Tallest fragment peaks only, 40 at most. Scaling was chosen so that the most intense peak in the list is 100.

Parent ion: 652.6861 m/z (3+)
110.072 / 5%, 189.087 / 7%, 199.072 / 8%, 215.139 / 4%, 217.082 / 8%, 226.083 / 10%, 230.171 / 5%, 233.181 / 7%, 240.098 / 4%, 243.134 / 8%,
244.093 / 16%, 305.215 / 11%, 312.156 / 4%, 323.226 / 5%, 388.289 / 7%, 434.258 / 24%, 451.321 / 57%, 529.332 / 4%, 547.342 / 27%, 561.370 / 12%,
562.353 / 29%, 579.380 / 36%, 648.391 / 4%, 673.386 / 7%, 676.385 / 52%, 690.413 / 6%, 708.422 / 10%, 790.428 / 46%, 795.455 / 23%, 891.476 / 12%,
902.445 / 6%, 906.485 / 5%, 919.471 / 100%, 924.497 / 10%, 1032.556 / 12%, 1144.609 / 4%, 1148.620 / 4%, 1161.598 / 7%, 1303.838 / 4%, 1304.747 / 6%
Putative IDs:
#1 (+304.21)-ELENELESEQK(+304.21) (almost certain)
Modifications: a TMTpro tag on the N-terminus and a TMTpro tag on K11; Theoretical neutral mass: 1955.0344 Da; Observed mass: 1955.036 Da; Stretches of unproven order: none
Interpreted peaks: {"y1": 451.321, "y2": 579.380, "y3": 708.422, "y4": 795.455, "y5": 924.497, "b1": 434.258, "b2": 547.342, "b3": 676.385, "b4": 790.428, "b5": 919.471, "b6": 1032.556, "b7": 1161.598, "y2-H2O": 561.370, "y2-NH3": 562.353, "y3-H2O": 690.413, "y5-H2O": 906.485, "y7-H2O": 1148.620, "b2-H2O": 529.332, "b5-NH3": 902.445, "a3": 648.391, "a5": 891.476, "int ES-CO": 189.087, "int ES-H2O": 199.072, "int LE-CO": 215.139, "int ES": 217.082, "int EN-H2O": 226.083, "int LE": 243.134, "int EN": 244.093, "tag ion": 305.215}

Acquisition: The material is from Python bivittatus. Experimental condition: material: heart ventricle tissue; mixed: pooled feeding timepoints (TMT multiplex). The peptides come from proteins digested with trypsin. The peptides were measured on Q Exactive HF-X. Where isotope peaks gave a fragment's charge, it was converted to its singly charged m/z.